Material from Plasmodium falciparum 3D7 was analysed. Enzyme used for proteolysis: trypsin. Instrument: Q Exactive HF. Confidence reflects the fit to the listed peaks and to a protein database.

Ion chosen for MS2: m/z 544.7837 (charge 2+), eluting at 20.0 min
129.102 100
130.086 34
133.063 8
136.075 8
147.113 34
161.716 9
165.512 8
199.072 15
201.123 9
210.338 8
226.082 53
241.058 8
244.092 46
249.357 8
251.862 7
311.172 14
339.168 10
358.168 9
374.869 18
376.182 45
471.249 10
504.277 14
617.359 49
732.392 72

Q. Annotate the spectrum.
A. y1 (147.113) | y3 (376.182) | y4 (504.277) | y5 (617.359) | y6 (732.392) | b2 (244.092) | y1-H2O (129.102) | y1-NH3 (130.086) | y3-H2O (358.168) | b2-H2O (226.082) | b3-H2O (339.168)

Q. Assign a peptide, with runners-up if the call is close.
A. ENIDLKNDK - 0.99

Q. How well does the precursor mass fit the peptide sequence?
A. Taking 544.7828 as the calculated m/z, the error equals +1.7 ppm.